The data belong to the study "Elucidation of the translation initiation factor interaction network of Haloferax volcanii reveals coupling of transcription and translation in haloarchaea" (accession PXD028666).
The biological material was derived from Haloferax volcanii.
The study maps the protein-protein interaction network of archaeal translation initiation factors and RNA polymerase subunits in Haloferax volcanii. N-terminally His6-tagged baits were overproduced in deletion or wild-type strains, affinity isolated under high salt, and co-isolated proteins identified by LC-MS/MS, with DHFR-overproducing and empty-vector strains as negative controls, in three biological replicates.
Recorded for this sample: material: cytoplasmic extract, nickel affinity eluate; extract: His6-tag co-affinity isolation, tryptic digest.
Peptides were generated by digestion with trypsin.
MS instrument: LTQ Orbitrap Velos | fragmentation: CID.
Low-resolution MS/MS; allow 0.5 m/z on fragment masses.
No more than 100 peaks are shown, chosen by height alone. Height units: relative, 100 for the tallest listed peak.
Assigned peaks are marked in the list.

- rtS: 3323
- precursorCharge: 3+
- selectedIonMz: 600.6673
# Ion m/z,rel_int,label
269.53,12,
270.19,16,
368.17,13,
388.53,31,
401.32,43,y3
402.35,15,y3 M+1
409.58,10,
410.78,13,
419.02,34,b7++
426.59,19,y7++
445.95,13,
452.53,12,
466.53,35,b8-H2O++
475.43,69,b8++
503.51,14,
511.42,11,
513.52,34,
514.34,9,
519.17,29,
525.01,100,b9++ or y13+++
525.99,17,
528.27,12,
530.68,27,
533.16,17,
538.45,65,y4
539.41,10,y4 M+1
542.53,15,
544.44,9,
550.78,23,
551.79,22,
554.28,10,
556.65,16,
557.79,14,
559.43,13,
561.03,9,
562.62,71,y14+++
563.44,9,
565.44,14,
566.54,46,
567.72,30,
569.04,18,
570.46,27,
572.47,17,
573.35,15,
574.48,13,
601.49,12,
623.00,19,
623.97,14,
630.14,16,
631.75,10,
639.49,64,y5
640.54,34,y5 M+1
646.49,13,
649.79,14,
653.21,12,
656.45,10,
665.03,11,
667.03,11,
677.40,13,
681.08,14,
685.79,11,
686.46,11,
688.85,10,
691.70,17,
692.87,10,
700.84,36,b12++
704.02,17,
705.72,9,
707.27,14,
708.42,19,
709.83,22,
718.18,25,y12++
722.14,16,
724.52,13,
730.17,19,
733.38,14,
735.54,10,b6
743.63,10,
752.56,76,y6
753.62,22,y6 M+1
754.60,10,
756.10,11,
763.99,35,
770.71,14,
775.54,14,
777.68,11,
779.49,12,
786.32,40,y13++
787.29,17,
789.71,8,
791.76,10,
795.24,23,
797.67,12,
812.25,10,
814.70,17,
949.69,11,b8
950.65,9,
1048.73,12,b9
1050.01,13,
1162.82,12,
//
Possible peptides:
  DLHNRVTLVLTHPER (prob. 0.99)
Modifications: none; Molecular formula: C78H130N26O23; Share of listed intensity explained: 39%; Cleavages seen: 10 of 14; Organism: Haloferax volcanii